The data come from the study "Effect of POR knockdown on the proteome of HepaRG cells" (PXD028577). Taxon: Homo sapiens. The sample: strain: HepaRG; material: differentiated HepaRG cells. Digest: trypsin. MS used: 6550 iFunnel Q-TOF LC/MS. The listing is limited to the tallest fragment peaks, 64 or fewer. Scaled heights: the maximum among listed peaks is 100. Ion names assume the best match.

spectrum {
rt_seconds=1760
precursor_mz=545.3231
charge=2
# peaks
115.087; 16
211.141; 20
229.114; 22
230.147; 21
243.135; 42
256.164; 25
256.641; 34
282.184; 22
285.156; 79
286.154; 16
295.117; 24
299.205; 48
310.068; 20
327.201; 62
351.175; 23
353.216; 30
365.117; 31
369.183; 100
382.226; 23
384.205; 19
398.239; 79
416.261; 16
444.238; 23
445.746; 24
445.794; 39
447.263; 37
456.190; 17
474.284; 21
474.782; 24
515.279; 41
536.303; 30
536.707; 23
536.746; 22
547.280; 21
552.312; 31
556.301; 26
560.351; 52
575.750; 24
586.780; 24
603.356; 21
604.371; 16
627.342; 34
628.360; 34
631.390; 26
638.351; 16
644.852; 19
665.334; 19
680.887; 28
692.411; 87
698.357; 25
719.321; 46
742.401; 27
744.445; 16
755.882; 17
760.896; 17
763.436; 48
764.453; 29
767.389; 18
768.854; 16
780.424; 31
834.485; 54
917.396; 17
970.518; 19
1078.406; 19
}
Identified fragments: 369.18 = y3 +HVN, 692.41 = y6 +PIL, 763.44 = y7 +A, 382.23 = y7²⁺, 834.49 = y8 +A, 474.28 = y9²⁺ +I, 256.16 = b3 +AAI, 327.20 = b4 +A, 398.24 = b5 +A, 351.18 = y3-H2O, 115.09 = a2, 299.21 = a4, 353.22 = internal IAAP, 560.35 = internal PILHV, 474.78 = y9²⁺ 13C
Assignment: AAIAAPILHVN
Conf.: confident
PTMs: none
Error: -2.4 ppm
Cleavages seen: 5 of 10
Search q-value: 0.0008
Protein match: Glutathione hydrolase 5 proenzyme (GGT5, P36269)
Position in protein: 515-525
Organism: Homo sapiens
Observed mass: 1088.632 Da
Cleavage: one end was not made by the enzyme
Stretches of unproven order: P6-L8, H9-N11